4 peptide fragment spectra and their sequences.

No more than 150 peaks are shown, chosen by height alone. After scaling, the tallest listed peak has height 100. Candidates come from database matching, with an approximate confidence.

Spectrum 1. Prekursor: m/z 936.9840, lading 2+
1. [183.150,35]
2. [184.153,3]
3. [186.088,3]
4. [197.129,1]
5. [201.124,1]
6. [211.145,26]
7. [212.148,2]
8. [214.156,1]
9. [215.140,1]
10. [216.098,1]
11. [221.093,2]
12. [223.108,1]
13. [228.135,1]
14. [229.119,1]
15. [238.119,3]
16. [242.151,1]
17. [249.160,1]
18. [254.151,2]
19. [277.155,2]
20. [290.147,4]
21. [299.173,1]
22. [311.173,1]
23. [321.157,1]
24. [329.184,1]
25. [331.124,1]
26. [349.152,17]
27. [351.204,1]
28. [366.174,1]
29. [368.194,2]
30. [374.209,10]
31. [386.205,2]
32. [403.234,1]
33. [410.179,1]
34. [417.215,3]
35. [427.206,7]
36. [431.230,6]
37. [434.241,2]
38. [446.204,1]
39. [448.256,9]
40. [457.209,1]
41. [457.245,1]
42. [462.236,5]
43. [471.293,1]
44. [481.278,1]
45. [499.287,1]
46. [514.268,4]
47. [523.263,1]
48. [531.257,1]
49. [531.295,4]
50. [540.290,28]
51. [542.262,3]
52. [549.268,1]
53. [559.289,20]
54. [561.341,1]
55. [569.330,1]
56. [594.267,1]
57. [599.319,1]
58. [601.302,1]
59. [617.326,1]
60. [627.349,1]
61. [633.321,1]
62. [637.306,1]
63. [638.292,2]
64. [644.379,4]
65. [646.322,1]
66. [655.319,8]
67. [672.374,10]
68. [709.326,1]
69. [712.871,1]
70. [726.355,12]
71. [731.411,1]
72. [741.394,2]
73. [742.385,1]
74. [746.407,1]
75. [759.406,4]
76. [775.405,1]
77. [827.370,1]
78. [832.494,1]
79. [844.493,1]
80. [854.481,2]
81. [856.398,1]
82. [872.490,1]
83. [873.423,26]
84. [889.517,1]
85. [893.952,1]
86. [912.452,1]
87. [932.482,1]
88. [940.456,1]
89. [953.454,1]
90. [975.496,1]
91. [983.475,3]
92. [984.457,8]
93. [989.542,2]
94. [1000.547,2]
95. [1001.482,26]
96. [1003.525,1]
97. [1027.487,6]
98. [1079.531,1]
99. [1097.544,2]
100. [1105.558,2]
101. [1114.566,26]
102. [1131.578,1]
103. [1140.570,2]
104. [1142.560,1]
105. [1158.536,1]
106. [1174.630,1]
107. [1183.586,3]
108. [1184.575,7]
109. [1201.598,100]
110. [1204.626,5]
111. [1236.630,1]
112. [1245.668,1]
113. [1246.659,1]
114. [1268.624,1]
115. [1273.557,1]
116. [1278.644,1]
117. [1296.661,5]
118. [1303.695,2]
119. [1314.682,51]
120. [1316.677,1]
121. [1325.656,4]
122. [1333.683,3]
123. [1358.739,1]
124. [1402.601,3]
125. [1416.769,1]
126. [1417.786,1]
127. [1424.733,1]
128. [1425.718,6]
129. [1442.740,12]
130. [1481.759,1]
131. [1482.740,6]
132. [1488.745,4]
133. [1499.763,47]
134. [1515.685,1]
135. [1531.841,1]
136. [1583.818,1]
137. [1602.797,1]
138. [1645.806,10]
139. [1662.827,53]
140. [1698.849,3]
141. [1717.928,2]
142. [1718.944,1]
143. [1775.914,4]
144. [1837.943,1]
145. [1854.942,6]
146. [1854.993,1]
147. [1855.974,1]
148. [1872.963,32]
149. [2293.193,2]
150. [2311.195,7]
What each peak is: [(290.147, "y2 +DR"), (427.206, "y3 +H"), (540.290, "y4 +L"), (655.319, "y5 +D"), (726.355, "y6 +A"), (873.423, "y7 +F"), (1001.482, "y8 +Q"), (1114.566, "y9 +L"), (1201.598, "y10 +S"), (601.302, "y10(2+)"), (1314.682, "y11 +I"), (1442.740, "y12 +Q"), (1499.763, "y13 +G"), (1662.827, "y14 +Y"), (1775.914, "y15 +I"), (211.145, "b2 +PI"), (374.209, "b3 +Y"), (431.230, "b4 +G"), (559.289, "b5 +Q"), (672.374, "b6 +I"), (759.406, "b7 +S"), (872.490, "b8 +L"), (1000.547, "b9 +Q"), (1333.683, "b12 +FAD"), (1583.818, "b14 +LH"), (1698.849, "b15 +D"), (410.179, "y3-NH3"), (523.263, "y4-NH3"), (637.306, "y5-H2O"), (638.292, "y5-NH3"), (709.326, "y6-NH3"), (856.398, "y7-NH3"), (983.475, "y8-H2O"), (984.457, "y8-NH3"), (1097.544, "y9-NH3"), (549.268, "y9-NH3(2+)"), (1183.586, "y10-H2O"), (1184.575, "y10-NH3"), (1424.733, "y12-H2O"), (1425.718, "y12-NH3"), (712.871, "y12-H2O(2+)"), (1481.759, "y13-H2O"), (1482.740, "y13-NH3"), (1645.806, "y14-NH3"), (542.262, "b5-NH3"), (741.394, "b7-H2O"), (742.385, "b7-NH3"), (854.481, "b8-H2O"), (183.150, "a2"), (403.234, "a4"), (531.295, "a5"), (644.379, "a6"), (731.411, "a7"), (844.493, "a8"), (1872.963, "p"), (186.088, "int. GQ"), (201.124, "int. IS"), (214.156, "int. QI-CO"), (221.093, "int. YG"), (229.119, "int. DL"), (242.151, "int. QI"), (249.160, "int. IY-CO"), (277.155, "int. IY"), (299.173, "int. GQI"), (311.173, "int. QIS-H2O"), (329.184, "int. QIS"), (349.152, "int. YGQ"), (386.205, "int. GQIS"), (462.236, "int. IYGQ"), (184.153, "a2 13C"), (212.148, "b2 13C")]
Suggested sequence: PIYGQISLQFADLHDR
Estimated confidence: 0.99

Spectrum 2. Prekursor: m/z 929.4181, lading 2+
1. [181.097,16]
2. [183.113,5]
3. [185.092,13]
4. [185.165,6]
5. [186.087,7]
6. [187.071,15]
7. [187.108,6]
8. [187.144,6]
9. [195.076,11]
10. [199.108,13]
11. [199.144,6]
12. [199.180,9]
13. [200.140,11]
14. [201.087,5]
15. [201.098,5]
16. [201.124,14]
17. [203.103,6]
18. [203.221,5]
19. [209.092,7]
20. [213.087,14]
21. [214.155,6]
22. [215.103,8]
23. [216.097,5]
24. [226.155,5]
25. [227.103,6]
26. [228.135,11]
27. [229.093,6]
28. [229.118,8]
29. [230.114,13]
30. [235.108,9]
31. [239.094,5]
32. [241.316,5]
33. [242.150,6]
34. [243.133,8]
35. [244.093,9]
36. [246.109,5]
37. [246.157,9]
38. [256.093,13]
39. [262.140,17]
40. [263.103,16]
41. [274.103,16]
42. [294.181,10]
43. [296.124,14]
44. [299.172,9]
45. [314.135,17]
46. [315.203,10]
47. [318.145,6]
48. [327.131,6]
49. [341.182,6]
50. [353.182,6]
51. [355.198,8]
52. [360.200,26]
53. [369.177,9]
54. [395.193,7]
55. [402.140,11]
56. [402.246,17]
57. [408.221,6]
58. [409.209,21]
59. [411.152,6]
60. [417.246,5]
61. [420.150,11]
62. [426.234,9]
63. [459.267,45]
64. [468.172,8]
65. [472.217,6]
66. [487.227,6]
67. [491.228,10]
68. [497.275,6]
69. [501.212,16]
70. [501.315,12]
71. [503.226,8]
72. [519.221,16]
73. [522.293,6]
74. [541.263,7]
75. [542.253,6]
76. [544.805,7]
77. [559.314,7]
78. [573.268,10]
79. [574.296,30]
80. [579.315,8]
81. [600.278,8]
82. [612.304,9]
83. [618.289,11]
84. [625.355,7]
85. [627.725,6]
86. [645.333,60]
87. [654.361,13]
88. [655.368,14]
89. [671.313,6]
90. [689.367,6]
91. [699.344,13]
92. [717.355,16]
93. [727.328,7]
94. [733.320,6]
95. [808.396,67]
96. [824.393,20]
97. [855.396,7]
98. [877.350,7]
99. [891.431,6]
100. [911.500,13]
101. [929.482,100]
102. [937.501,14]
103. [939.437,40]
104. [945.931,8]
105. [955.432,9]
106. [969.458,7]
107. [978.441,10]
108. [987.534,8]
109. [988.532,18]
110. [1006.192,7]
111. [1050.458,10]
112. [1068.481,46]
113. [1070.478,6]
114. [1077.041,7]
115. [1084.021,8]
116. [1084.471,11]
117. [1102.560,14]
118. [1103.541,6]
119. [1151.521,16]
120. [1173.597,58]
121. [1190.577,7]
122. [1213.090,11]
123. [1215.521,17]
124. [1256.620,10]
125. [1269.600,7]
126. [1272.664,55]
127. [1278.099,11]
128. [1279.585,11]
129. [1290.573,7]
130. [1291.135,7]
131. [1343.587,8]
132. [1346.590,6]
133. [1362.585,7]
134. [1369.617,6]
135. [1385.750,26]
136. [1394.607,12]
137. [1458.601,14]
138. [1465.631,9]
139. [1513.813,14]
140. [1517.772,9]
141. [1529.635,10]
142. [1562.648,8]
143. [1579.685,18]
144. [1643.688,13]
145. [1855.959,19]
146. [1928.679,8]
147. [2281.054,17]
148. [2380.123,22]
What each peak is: [(246.157, "y2 +AR"), (360.200, "y3 +N"), (459.267, "y4 +V"), (574.296, "y5 +D"), (645.333, "y6 +A"), (808.396, "y7 +Y"), (939.437, "y8 +M"), (1068.481, "y9 +E"), (1215.521, "y10 +M[+15.9949]"), (1343.587, "y11 +Q"), (1458.601, "y12 +D"), (1529.635, "y13 +A"), (1643.688, "y14 +N"), (1151.521, "y10-CH4SO"), (1394.607, "y12-CH4SO"), (1465.631, "y13-CH4SO"), (1579.685, "y14-CH4SO"), (187.144, "a2"), (299.172, "int. INA")]
Suggested sequence: TINADQM[+15.9949]EMYADVNAR
Estimated confidence: 0.90

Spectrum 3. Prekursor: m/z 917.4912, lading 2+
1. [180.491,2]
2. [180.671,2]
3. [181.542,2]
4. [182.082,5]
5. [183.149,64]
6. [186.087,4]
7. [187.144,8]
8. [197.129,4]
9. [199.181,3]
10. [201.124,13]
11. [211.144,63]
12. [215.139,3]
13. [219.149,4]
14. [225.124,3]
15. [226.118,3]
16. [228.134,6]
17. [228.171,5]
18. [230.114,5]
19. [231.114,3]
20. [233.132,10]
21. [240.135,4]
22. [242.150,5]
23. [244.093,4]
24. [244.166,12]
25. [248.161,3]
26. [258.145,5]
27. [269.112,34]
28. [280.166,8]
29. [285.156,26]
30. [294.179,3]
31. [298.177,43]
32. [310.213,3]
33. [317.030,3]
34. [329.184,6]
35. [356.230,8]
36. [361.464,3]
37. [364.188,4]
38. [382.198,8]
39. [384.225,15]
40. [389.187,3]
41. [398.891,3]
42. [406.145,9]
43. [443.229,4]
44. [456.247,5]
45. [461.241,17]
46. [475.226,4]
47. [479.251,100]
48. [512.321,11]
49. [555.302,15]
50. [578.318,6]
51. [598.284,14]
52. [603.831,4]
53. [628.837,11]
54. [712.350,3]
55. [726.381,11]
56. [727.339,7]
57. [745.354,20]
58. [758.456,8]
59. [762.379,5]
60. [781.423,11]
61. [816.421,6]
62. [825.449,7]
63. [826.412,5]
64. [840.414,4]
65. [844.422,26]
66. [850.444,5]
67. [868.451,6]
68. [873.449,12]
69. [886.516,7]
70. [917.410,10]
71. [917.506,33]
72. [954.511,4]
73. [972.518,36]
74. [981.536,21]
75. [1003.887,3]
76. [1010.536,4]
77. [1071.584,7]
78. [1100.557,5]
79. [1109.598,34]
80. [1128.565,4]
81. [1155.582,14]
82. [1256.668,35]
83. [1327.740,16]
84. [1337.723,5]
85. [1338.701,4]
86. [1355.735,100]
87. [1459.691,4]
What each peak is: [(182.082, "y1 +Y"), (269.112, "y2 +S"), (382.198, "y3 +L"), (479.251, "y4 +P"), (578.318, "y5 +V"), (285.156, "b3 +VGQ"), (384.225, "b4 +V"), (512.321, "b5 +K"), (781.423, "b8 +PGD"), (868.451, "b9 +S"), (981.536, "b10 +I"), (1109.598, "b11 +Q"), (555.302, "b11(2+)"), (1256.668, "b12 +F"), (628.837, "b12(2+)"), (1355.735, "b13 +V"), (364.188, "y3-H2O"), (461.241, "y4-H2O"), (850.444, "b9-H2O"), (1337.723, "b13-H2O"), (1338.701, "b13-NH3"), (356.230, "a4"), (1327.740, "a13"), (183.149, "int. PL-CO"), (186.087, "int. GQ"), (197.129, "int. VP"), (201.124, "int. SI"), (211.144, "int. PL"), (228.134, "int. QV"), (228.171, "int. VK"), (242.150, "int. IQ"), (280.166, "int. PLS-H2O"), (298.177, "int. PLS"), (310.213, "int. VPL"), (329.184, "int. SIQ"), (598.284, "int. PGDSIQ")]
Suggested sequence: VGQVKPGDSIQFVPLSY
Estimated confidence: 0.99

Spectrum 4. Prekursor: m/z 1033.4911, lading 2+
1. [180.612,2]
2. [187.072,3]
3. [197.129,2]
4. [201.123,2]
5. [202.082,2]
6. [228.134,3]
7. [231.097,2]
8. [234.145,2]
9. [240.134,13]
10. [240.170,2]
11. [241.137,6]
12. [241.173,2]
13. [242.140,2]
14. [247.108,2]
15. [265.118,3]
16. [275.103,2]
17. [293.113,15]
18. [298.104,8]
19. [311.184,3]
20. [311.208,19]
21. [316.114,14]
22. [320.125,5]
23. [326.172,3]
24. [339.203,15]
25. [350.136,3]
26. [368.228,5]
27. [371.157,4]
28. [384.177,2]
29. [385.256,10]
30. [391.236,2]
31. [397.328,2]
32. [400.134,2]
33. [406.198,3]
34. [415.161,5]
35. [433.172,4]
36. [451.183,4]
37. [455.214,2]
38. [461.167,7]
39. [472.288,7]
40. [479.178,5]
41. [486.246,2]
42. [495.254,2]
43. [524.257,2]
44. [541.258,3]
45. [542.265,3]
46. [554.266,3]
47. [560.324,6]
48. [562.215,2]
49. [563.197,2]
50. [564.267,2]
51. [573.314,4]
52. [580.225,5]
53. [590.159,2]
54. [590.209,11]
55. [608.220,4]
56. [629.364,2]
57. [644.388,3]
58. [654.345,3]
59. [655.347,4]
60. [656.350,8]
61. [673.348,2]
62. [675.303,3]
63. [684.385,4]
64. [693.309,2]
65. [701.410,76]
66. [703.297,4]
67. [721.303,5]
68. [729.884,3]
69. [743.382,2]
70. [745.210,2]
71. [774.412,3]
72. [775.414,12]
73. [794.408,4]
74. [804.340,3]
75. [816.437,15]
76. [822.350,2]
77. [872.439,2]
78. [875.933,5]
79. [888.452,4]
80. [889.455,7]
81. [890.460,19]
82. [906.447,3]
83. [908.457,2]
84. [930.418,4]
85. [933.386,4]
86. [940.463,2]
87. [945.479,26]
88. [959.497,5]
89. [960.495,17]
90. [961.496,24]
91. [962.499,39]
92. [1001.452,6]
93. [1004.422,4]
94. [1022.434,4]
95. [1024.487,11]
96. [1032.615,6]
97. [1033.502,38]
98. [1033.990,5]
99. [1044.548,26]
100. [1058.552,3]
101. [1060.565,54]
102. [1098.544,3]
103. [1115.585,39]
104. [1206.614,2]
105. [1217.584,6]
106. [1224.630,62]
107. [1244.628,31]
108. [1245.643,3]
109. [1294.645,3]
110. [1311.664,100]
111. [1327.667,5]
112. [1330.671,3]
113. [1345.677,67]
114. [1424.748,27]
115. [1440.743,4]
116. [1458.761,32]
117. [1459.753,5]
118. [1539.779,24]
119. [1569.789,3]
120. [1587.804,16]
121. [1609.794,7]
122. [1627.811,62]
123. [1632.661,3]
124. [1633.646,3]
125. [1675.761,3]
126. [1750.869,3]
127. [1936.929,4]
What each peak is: [(391.236, "y3 +PFK"), (644.388, "y5 +PR"), (701.410, "y6 +G"), (816.437, "y7 +D"), (945.479, "y8 +E"), (1044.548, "y9 +V"), (1115.585, "y10 +A"), (1244.628, "y11 +E"), (1345.677, "y12 +T"), (673.348, "y12(2+)"), (1458.761, "y13 +L"), (729.884, "y13(2+)"), (1587.804, "y14 +E"), (794.408, "y14(2+)"), (1750.869, "y15 +Y"), (875.933, "y15(2+)"), (940.463, "y16(2+) +E"), (1936.929, "y17 +G"), (187.072, "b2 +EG"), (316.114, "b3 +E"), (479.178, "b4 +Y"), (608.220, "b5 +E"), (721.303, "b6 +L"), (822.350, "b7 +T"), (1022.434, "b9 +EA"), (1675.761, "b15"), (684.385, "y6-NH3"), (1327.667, "y12-H2O"), (1440.743, "y13-H2O"), (1569.789, "y14-H2O"), (298.104, "b3-H2O"), (461.167, "b4-H2O"), (590.209, "b5-H2O"), (703.297, "b6-H2O"), (804.340, "b7-H2O"), (933.386, "b8-H2O"), (1004.422, "b9-H2O"), (451.183, "a4"), (580.225, "a5"), (693.309, "a6"), (1024.487, "p-H2O(2+)"), (231.097, "int. TE"), (265.118, "int. EY-CO"), (275.103, "int. EY-H2O"), (293.113, "int. EY"), (311.184, "int. GPR"), (350.136, "int. GEY"), (406.198, "int. YEL"), (1245.643, "y11 13C"), (1459.753, "y13 13C")]
Suggested sequence: EGEYELTEAVEDGPRPFK
Estimated confidence: 0.99

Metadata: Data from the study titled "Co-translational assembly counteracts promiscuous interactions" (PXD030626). Material from Saccharomyces cerevisiae was analysed. The study asks whether structural motifs in yeast nucleoporins drive co-translational assembly of nuclear pore subcomplexes. Quantitative mass spectrometry of StrepII-tagged Nsp1 pull-downs compared complex composition between Nup57 wild-type and Nup57 mutant strains (alpha-beta domain deletion and CCS1 chimeras with Nup82). Protease: trypsin. The data come from Orbitrap Fusion Lumos. Processing: isotope clusters collapsed and converted to charge 1; other peaks left as measured.